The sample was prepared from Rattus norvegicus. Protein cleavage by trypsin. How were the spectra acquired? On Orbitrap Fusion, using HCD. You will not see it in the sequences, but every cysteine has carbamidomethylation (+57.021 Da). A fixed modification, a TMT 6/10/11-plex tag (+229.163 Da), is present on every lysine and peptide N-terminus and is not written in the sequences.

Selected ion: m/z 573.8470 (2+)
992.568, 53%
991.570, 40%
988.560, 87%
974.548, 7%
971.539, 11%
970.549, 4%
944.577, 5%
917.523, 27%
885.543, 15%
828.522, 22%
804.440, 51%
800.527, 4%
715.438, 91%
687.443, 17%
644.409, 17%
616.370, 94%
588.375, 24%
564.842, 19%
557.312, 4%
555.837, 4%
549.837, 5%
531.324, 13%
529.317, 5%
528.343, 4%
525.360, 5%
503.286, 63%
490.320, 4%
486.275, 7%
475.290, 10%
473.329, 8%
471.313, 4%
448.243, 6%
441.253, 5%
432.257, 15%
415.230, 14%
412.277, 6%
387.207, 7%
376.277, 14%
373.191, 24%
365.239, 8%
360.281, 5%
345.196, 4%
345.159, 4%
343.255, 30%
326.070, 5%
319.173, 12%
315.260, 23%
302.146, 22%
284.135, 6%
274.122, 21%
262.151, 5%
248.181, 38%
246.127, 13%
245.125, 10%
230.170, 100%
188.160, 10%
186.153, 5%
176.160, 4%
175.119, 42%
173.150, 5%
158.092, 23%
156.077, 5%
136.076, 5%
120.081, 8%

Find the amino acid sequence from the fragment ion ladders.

Since the precursor at m/z 573.8470 has charge 2+, its neutral mass is 1145.679 Da.

y-ion ladder, read starting at the C-terminus, from H2O plus a proton (19.018):
y1 175.119: +156.101 = R
y2 262.151: +87.032 = S
y3 319.173: +57.022 = G
y4 432.257: +113.084 = L/I
y5 531.324: +99.067 = V
y6 644.409: +113.085 = L/I
y7 804.440: +160.031 = C(+57.02)
Last y ion to whole peptide (MH+): 342.25 = L/I with the terminal +229.16

b ladder as read from the N-terminus, with a proton (1.007) as the base:
b1 343.255: +342.248 = L/I with the terminal +229.16
b2 503.286: +160.031 = C(+57.02)
b3 616.370: +113.084 = L/I
b4 715.438: +99.068 = V
b5 828.522: +113.084 = L/I
b6 885.543: +57.021 = G
From the final b ion to the whole peptide (MH+ minus water): 243.13 = a mass that would fit R + S

LCLVIGSR matches; calculated mass 1145.679 Da. The ladders do not distinguish L from I.

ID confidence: very strong, 99%
Fragment assignments: 175.12 is y1, 262.15 is y2, 319.17 is y3, 432.26 is y4, 531.32 is y5, 644.41 is y6, 804.44 is y7, 343.26 is b1, 503.29 is b2, 616.37 is b3, 715.44 is b4, 828.52 is b5, 885.54 is b6, 158.09 is y1-NH3, 245.13 is y2-NH3, 302.15 is y3-NH3, 415.23 is y4-NH3, 315.26 is a1, 475.29 is a2, 588.38 is a3, 687.44 is a4, 800.53 is a5, 564.84 is precursor-H2O++, 246.13 is int CL-CO, 274.12 is int CL, 373.19 is int CLV, 486.28 is int CLVI, 230.17 is whole tag